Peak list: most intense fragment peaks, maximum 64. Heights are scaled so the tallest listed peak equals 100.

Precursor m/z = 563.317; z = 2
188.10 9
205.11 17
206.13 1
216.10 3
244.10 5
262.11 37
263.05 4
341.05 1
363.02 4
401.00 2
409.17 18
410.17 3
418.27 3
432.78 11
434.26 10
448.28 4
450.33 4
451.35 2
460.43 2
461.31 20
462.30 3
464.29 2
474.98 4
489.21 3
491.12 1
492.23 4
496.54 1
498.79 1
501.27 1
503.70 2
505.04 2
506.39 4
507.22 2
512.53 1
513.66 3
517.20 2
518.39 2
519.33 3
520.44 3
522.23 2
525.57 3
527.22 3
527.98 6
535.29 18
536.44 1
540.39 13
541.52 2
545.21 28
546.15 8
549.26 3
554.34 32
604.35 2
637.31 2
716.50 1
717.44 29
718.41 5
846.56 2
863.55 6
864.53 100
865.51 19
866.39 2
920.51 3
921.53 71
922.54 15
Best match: (+304.21)-LADLFGW (99%)
Modifications: a TMTpro tag on the N-terminus
Molecular formula: C49[13C]7H81N9[15N]2O13
Calculated mass: 1124.6191 Da
Matched intensity: 67%
Observed mass: 1124.619 Da
Fragment assignments: y1 at 205.11, y2 at 262.11, y3 at 409.17, y4 at 522.23, y5 at 637.31, b1 at 418.27, b2 at 489.21, b3 at 604.35, b4 at 717.44, b5 at 864.53, b6 at 921.53, y1-17 at 188.10, y2-18 at 244.10, a2 at 461.31, precursor-18^2 at 554.34, y3 13C at 410.17, b4 13C at 718.41, b5 13C at 865.51, b6 13C at 922.54

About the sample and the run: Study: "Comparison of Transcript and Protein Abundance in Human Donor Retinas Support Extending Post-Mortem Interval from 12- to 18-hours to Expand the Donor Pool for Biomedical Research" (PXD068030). Sample species: Homo sapiens. Recorded for this sample: material: retina (macular punch inferior to fovea); mixed in multiplex: post-mortem interval 12 h and 18 h, 7 donors; fraction: high pH fraction 32% acetonitrile. The digesting enzyme was trypsin. Note that the data were acquired on Orbitrap Eclipse with CID fragmentation. Expect fragment mass errors of up to 0.5 m/z.